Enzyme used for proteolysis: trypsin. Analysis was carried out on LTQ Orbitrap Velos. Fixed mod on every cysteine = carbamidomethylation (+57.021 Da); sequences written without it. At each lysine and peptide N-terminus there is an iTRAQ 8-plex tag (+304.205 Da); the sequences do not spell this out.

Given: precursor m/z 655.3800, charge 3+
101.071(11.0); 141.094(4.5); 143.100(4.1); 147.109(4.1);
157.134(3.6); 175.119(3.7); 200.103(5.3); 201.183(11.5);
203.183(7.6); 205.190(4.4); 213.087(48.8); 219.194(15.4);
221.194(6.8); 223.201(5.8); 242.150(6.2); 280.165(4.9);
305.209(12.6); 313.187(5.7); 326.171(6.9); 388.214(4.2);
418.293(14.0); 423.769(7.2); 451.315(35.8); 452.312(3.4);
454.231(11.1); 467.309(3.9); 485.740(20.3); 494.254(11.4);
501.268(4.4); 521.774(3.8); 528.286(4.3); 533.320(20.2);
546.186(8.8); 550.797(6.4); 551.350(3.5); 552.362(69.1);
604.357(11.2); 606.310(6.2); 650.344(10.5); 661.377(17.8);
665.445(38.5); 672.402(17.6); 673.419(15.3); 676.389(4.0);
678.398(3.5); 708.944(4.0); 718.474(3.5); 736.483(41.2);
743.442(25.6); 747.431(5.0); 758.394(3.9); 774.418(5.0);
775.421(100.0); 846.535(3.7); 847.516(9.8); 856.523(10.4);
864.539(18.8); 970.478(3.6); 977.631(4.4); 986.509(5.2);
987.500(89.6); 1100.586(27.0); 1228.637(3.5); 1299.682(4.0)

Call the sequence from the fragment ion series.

The precursor appears at m/z 655.3800 with charge 3+; its neutral mass is 1963.118 Da.

y ions read from the C-terminal end; the starting point is water plus a proton (19.018):
y1 451.315: +432.297 = K(+304.21)
y2 552.362: +101.047 = T
y3 665.445: +113.083 = L/I
y4 736.483: +71.038 = A
y5 864.539: +128.056 = Q
y6 977.631: +113.092 = L/I
Last y -> MH+ (whole peptide): 986.49 = an unassigned stretch

b-ion series, N-terminus onward, starting at 1.007 (a proton):
b1 418.293: +417.286 = L/I with the terminal +304.21
b2 533.320: +115.027 = D
b3 604.357: +71.037 = A
b4 661.377: +57.020 = G
b5 775.421: +114.044 = N
b7 987.500: +212.079 = a mass that would fit D + P
b8 1100.586: +113.086 = L/I
b9 1228.637: +128.051 = Q
b10 1299.682: +71.045 = A
From the final b ion to the full peptide (MH+, water subtracted): 646.43 = an unassigned stretch

These singly charged ions give only part of the sequence: LDAGN(212.079 Da)LQALTK. Read L as L or I.

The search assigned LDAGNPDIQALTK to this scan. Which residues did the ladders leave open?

PD accounts for the 212.079 gap (calc. 212.080).
Whole peptide: calculated 1963.120 Da, measured 1963.118.

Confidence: near certain
Assignments: [(101.071, "immonium Q"), (200.103, "int. QA"), (213.087, "int. PD"), (242.150, "int. IQ"), (305.209, "whole tag"), (313.187, "int. IQA"), (326.171, "int. PDI"), (418.293, "b1"), (423.769, "y5-H2O²⁺"), (451.315, "y1"), (533.320, "b2"), (552.362, "y2"), (604.357, "b3"), (661.377, "b4"), (665.445, "y3"), (718.474, "y4-H2O"), (736.483, "y4"), (758.394, "b5-NH3"), (775.421, "b5"), (846.535, "y5-H2O"), (847.516, "y5-NH3"), (864.539, "y5"), (970.478, "b7-NH3"), (977.631, "y6"), (987.500, "b7"), (1100.586, "b8"), (1228.637, "b9"), (1299.682, "b10")]